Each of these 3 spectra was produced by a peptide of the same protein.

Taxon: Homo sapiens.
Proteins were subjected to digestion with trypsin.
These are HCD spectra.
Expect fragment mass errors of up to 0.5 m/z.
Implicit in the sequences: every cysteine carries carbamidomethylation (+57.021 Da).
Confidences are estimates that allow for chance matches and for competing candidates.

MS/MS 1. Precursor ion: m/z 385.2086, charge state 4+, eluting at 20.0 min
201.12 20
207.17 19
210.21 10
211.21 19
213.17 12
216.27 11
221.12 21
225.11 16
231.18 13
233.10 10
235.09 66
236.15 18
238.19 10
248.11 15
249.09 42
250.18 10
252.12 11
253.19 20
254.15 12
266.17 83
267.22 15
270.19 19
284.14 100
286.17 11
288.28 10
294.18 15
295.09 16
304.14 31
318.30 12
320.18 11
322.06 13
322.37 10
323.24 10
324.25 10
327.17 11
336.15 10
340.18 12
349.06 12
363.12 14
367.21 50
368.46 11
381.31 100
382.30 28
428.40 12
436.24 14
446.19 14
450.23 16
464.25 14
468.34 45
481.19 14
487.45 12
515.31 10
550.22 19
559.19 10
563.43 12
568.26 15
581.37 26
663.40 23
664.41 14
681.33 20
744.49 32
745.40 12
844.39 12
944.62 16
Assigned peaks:
ion	m/z
b2	201.12
y6+++	249.09
y2-H2O	266.17
y2	284.14
y3	381.31
y3 M+1	382.30
y4	468.34
y5-H2O	563.43
y5	581.37
b6-H2O	663.40
b6	681.33
y6	744.49
y6 M+1	745.40
y8	944.62
Putative IDs:
1) ISQQHSIYISPHK | confident, 99%

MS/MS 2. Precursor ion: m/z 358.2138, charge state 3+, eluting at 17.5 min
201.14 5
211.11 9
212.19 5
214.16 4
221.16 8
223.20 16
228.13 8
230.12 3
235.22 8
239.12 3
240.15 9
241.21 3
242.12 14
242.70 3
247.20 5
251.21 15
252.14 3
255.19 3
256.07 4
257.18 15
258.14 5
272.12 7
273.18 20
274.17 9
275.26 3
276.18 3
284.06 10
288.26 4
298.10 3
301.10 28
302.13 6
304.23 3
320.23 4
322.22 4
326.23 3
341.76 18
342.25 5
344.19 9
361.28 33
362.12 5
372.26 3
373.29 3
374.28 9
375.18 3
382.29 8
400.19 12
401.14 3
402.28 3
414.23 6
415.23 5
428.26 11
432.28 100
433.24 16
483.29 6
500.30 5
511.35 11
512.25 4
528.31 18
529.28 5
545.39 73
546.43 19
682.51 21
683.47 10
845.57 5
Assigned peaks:
ion	m/z
b2-NH3	211.11
b2	228.13
y2-NH3	257.18
y5++	273.18
y2	274.17
y6++	341.76
y3-NH3	344.19
y3	361.28
y3 M+1	362.12
b3-NH3	374.28
b3-NH3 M+1	375.18
b7++	400.19
y4	432.28
y4 M+1	433.24
b4	528.31
b4 M+1	529.28
y5	545.39
y5 M+1	546.43
y6	682.51
y6 M+1	683.47
y7	845.57
Putative IDs:
1) KVYHLASVR | confident, 99%

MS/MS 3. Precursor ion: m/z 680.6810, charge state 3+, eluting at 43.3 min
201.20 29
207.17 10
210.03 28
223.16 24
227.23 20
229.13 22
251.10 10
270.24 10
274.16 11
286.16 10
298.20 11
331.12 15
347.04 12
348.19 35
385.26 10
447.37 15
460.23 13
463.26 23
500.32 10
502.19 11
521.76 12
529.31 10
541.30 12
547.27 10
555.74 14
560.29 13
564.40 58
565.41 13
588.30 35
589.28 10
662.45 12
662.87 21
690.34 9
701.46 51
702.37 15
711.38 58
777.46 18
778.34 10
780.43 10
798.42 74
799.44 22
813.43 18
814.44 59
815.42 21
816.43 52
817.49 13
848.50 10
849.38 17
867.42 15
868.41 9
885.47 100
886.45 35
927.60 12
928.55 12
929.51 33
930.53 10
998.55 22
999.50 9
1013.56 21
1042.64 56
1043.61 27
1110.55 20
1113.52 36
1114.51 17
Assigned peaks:
ion	m/z
b2	227.23
y3	348.19
y4	463.26
b9++	521.76
b5	541.30
y5-NH3	547.27
y5	564.40
y5 M+1	565.41
b6	701.46
b6 M+1	702.37
y6	711.38
y7-H2O or b14-H2O++	780.43
y7	798.42
y7 M+1	799.44
b7	814.44
b7 M+1	815.42
y8-H2O	867.42
y8	885.47
y8 M+1	886.45
b8	927.60
y9	998.55
y9 M+1	999.50
b9	1042.64
b9 M+1	1043.61
y10	1113.52
y10 M+1	1114.51
Putative IDs:
1) ILKGECLLDLSSFTDNSK | confident, 99%

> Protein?
Retinoblastoma-like protein 1 (RBL1, P28749).

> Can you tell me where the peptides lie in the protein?
ILKGECLLDLSSFTDNSK (283-300), KVYHLASVR (794-802), ISQQHSIYISPHK (979-991).

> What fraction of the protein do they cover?
The sequence coverage is 40 of 1068 residues, equal to 4%.